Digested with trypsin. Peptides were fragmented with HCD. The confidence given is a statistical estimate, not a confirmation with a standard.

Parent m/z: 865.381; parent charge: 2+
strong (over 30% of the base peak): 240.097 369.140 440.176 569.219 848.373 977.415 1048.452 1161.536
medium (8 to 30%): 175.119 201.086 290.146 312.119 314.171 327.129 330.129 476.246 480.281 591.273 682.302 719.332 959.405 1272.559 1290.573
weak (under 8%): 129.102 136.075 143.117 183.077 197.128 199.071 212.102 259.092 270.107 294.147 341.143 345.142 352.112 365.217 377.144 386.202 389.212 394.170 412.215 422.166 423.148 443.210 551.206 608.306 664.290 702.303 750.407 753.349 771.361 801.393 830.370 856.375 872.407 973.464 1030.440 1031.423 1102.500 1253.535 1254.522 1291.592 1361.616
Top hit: [Gln->pyro-Glu]-QQEAELAEEQDSVDR (99%)
PTMs: cyclisation to pyroglutamate on the N-terminus
Molecular formula: C69H108N20O32
Theoretical neutral mass: 1728.7439 Da
Intensity explained: 86%
Bond coverage: 13 of 14
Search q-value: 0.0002
Order taken from the database: Q1-Q2
Annotated peaks: y1 (175.119), y2 (290.146), y3 (389.212), y4 (476.246), y5 (591.273), y6 (719.332), y7 (848.373), y8 (977.415), y9 (1048.452), y10 (1161.536), y11 (1290.573), y12 (1361.616), b2 (240.097), b3 (369.140), b4 (440.176), b5 (569.219), b6 (682.302), y6-NH3 (702.303), y7-H2O (830.370), y8-H2O (959.405), y9-H2O (1030.440), y9-NH3 (1031.423), y11-H2O (1272.559), b3-NH3 (352.112), b4-H2O (422.166), b4-NH3 (423.148), b5-H2O (551.206), b6-H2O (664.290), a2 (212.102), a3 (341.143), parent-H2O++ (856.375), internal-EA-H2O (183.077), internal-EA (201.086), internal-EE (259.092), internal-EAE-H2O (312.119), internal-AEL (314.171), internal-EAE (330.129), internal-EAEL (443.210)